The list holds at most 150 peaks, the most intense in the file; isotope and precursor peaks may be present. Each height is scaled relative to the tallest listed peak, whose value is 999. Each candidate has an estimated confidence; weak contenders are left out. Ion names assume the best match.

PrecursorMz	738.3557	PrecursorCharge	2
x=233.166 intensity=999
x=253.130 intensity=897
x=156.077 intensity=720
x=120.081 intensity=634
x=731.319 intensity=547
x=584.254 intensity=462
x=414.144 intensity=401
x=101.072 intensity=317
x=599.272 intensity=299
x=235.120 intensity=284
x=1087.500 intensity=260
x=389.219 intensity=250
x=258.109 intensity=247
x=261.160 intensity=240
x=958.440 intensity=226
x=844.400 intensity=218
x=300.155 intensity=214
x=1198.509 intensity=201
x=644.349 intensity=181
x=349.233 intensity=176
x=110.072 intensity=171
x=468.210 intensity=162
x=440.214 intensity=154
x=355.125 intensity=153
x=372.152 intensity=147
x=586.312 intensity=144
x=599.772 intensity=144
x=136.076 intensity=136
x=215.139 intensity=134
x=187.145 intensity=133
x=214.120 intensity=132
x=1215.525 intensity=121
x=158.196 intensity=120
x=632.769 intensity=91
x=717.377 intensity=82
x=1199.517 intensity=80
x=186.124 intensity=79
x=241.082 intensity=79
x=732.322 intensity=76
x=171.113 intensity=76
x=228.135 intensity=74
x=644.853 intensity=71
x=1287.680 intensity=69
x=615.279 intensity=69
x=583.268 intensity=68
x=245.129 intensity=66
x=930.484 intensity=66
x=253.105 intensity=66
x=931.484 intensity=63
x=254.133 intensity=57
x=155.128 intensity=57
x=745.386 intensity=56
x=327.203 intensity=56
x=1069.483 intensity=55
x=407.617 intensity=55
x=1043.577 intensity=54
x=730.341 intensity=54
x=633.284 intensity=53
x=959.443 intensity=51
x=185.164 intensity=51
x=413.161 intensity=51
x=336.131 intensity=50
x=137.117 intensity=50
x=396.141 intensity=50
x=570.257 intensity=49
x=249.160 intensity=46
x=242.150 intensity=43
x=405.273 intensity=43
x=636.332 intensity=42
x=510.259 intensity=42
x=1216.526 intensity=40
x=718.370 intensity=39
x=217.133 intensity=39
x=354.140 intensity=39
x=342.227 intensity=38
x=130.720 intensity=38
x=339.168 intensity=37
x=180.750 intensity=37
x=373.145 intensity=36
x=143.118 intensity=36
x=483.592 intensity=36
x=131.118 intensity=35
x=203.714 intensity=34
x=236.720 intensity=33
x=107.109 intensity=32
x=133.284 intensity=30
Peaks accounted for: y1 +H at 156.08, y2 +P at 253.13, y3 +C[Carbamidomethyl] at 413.16, y5 +GI at 583.27, y6 +F at 730.34, y8 +N[Deamidated]I at 958.44, y9 +E at 1087.50, y10 +Q at 1215.53, b2 +FI at 261.16, b3 +Q at 389.22, b5 +EN[Deamidated] at 633.28, y2-H2O at 235.12, y9-H2O at 1069.48, y10-NH3 at 1198.51, y10-H2O++ at 599.27, b5-H2O at 615.28, a2 at 233.17, GI-CO internal at 143.12, GI internal at 171.11, IQ internal at 242.15, QE internal at 258.11, immonium Q at 101.07, immonium H at 110.07, immonium F at 120.08, y2 13C at 254.13, y10-H2O++ 13C at 599.77, y8 13C at 959.44, y10-NH3 13C at 1199.52, y10 13C at 1216.53
Assignment: FIQEN[Deamidated]IFGIC[Carbamidomethyl]PH
Certainty: secure, 99%
Alternative assignments: none found
PTMs: deamidation on N5 and carbamidomethylation on C10 | Molecular formula: C68H98N16O19S | Theoretical neutral mass: 1474.6915 Da | Precursor mass error: +3.6 ppm | Backbone bonds with an ion: 9 of 11 | Organism: Homo sapiens | Measured neutral mass: 1474.697 Da

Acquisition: The sample material stems from Homo sapiens. Precursor fragmentation: HCD.